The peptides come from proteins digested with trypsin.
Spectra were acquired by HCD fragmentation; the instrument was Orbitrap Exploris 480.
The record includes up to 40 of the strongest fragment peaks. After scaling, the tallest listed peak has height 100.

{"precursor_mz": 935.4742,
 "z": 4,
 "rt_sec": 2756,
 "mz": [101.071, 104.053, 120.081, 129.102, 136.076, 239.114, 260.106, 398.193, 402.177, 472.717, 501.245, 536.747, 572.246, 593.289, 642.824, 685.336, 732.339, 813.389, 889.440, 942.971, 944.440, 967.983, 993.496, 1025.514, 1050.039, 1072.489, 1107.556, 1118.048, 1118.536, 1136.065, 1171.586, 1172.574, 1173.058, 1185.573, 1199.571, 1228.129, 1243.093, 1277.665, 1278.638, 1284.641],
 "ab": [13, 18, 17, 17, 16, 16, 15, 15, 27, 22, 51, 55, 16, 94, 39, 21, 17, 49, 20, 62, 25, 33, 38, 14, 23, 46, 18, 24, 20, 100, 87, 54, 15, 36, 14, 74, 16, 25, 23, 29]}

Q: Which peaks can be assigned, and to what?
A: y6 = 732.339, y16 2+ = 942.971, y17 2+ +T = 993.496, y18 2+ +I = 1050.039, y19 2+ +D = 1107.556, y20 2+ +G = 1136.065, y21 2+ +A = 1171.586, y22 2+ +I = 1228.129, y23 2+ +V = 1277.665, b2 +TH = 239.114, b3 +Y = 402.177, b4 +V = 501.245, b6 +PS = 685.336, b7 +Q = 813.389, b8 +M = 944.440, b8 2+ = 472.717, b9 +Q = 1072.489, b9 2+ = 536.747, b10 +L = 1185.573, b10 2+ = 593.289, b11 +V = 1284.641, b11 2+ = 642.824, y1-H2O = 129.102, b7-H2O 2+ = 398.193, b18-NH3 2+ = 967.983, int. QM = 260.106, int. PSQMQ = 572.246, imm Q = 101.071, imm M = 104.053, imm F = 120.081, imm Y = 136.076

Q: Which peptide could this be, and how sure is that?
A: THYVPSQMQLVIAGDITPEQGKAWVEKYFGSMK, confident

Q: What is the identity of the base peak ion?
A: The ion y20 2+ accounts for m/z 1136.065: the last 20 residues (GDITPEQGKAWVEKYFGSMK), charge 2+.

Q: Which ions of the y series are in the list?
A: y6, y16, y17, y18, y19, y20, y21, y22 and y23.

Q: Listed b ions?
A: b2, b3, b4, b6, b7, b8, b9, b10 and b11.

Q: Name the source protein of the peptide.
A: Peptidase M16 domain protein (Amuc_0576, B2UPD6), residues 197 to 229.